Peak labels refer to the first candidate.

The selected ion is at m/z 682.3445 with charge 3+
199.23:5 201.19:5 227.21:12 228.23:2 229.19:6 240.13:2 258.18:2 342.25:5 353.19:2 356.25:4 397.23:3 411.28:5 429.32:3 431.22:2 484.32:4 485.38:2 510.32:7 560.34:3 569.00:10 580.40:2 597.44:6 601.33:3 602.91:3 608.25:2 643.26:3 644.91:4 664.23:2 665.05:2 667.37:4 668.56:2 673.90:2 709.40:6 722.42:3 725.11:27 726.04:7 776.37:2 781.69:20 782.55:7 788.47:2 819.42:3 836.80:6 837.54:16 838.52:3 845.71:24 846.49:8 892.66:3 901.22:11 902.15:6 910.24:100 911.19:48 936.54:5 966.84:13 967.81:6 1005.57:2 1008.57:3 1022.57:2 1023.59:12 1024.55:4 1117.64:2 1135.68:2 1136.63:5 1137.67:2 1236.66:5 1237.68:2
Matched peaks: 560.34 [y4] | 602.91 [y9++] | 667.37 [y10++] | 725.11 [y11++] | 781.69 [y12++] | 845.71 [y13++] | 910.24 [y14++] | 966.84 [y15++] | 227.21 [b2] | 356.25 [b3] | 484.32 [b4] | 597.44 [b5] | 901.22 [y14-H2O++] | 580.40 [b5-NH3] | 199.23 [a2] | 485.38 [b4 isotope]
ID: ILEQIDENWSKED[Carbamidomethyl]LQK - very low, 35% / ILEQIDENWSKE[Carbamidomethyl]DLQK - very low, 20% / ILEQIDE[Carbamidomethyl]NWSKEDLQK - very low, 10% / something else - very low, 35%
Measured neutral mass: 2044.012 Da

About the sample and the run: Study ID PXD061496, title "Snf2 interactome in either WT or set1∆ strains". The material is from Saccharomyces cerevisiae. The protease here was trypsin. The mass spectrometer used for acquisition was Orbitrap Fusion. Low-resolution MS/MS; allow 0.5 m/z on fragment masses.